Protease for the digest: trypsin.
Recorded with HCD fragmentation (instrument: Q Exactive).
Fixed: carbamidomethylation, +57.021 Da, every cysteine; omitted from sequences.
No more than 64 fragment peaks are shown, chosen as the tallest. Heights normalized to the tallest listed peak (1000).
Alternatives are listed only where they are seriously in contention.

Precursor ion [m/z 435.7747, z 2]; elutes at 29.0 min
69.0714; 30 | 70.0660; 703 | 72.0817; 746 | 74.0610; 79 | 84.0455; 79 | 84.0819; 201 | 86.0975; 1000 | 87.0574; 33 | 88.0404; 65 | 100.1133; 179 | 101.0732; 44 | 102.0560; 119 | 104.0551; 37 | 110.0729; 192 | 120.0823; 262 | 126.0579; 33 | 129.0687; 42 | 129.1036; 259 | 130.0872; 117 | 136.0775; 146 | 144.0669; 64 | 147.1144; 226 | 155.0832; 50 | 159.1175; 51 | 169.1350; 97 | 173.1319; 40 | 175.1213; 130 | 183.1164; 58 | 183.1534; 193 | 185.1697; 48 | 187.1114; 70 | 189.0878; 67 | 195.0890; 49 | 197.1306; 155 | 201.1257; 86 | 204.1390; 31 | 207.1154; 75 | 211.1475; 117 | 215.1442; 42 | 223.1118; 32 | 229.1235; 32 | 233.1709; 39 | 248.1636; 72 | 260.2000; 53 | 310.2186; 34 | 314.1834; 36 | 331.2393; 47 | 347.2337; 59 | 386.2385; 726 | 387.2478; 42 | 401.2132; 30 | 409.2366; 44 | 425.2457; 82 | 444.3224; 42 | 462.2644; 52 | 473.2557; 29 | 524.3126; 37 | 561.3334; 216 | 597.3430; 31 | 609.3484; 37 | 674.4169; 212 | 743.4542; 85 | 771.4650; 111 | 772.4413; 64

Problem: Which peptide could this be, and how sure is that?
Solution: VPLVDVTK
Confidence: 99%

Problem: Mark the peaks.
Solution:
mz,ion
147.1144,y(1)
248.1636,y(2)
347.2337,y(3)
462.2644,y(4)
561.3334,y(5)
674.4169,y(6)
771.4650,y(7)
386.2385,y(7)++
197.1306,b(2)
310.2186,b(3)
524.3126,b(5)
129.1036,y(1)-H2O
130.0872,y(1)-NH3
169.1350,a(2)
173.1319,int. VT-CO
183.1164,int. VT-H2O
183.1534,int. PL-CO
201.1257,int. VT
211.1475,int. PL
425.2457,int. PLVD
70.0660,immonium P
72.0817,immonium V
74.0610,immonium T
84.0819,immonium K-NH3
86.0975,immonium L/I
88.0404,immonium D

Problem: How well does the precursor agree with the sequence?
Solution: Error in ppm: +14.5 (calculated m/z 435.7684).

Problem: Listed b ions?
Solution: b2, b3 and b5.